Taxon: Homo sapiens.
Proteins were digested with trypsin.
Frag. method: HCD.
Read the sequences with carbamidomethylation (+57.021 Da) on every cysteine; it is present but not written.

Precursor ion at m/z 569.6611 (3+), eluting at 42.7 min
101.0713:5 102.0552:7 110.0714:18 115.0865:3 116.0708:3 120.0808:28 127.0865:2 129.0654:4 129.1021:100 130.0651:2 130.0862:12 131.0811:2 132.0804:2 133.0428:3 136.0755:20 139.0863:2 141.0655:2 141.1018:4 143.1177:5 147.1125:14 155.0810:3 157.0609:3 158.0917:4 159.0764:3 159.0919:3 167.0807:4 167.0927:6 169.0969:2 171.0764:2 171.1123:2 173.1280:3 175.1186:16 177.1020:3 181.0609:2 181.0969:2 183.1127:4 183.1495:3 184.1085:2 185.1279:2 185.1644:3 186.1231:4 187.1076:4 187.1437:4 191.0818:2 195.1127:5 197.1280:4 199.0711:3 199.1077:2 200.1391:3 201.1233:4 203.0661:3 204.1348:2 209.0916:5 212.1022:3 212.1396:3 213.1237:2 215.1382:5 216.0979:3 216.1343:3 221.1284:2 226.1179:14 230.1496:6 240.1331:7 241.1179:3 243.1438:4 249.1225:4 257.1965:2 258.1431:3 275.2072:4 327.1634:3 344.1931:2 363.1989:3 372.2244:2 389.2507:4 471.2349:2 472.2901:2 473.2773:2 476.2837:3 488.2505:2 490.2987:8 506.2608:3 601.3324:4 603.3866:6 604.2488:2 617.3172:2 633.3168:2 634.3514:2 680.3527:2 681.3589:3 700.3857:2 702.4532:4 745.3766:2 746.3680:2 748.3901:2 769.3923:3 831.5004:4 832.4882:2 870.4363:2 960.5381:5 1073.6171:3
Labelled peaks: y1-H2O 129.10; F immonium 120.08; y1 147.11; y1-NH3 130.09; y4 490.30; b2-H2O 240.13; E immonium 102.06; a2 230.15; y5 603.39; y8 960.54; y2 275.21; y7 831.50; y3 389.25; y6 702.45; b2 258.14; y9 1073.62; b2-NH3 241.12; b4 506.26; y4-H2O 472.29; b4-H2O 488.25; y4-NH3 473.28; b5 634.35; y3-NH3 372.22; TNK internal 344.19; y2-H2O 257.20
Proposed sequence: KEFTKLEEVLTNKK (99%)
Mods: none
Formula: C77H131N19O24
Error: +0.0 ppm
Taxon: Homo sapiens